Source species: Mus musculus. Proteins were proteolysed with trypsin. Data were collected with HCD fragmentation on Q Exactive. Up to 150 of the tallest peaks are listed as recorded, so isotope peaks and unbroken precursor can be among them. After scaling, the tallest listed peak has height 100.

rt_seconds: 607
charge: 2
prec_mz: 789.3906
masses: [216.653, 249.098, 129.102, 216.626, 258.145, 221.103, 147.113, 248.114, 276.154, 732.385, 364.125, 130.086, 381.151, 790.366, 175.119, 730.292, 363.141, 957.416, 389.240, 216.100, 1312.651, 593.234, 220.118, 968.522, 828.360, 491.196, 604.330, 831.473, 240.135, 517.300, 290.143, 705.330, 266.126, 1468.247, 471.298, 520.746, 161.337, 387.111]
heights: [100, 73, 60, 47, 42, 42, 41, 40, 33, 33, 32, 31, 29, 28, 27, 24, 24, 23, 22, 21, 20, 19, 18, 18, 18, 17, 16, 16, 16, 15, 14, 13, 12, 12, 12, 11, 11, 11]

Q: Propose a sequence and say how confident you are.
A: QHDQTHVQSQLEK
Estimated probability: 0.99

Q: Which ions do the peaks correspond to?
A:
- 249.098: b2-17
- 129.102: y1-18
- 258.145: y2-18
- 147.113: y1
- 248.114: b2-18
- 276.154: y2
- 732.385: y6
- 364.125: b3-17
- 130.086: y1-17
- 381.151: b3
- 730.292: b6-17
- 363.141: b3-18
- 957.416: b8-17
- 389.240: y3
- 216.100: internal QS
- 1312.651: y11
- 593.234: b5-17
- 968.522: y8
- 491.196: b4-18
- 604.330: y5
- 517.300: y4
- 266.126: b2

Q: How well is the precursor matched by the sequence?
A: The calculated m/z is 789.3870, so the error is +4.6 ppm.

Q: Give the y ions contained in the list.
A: y1, y2, y3, y4, y5, y6, y8 and y11.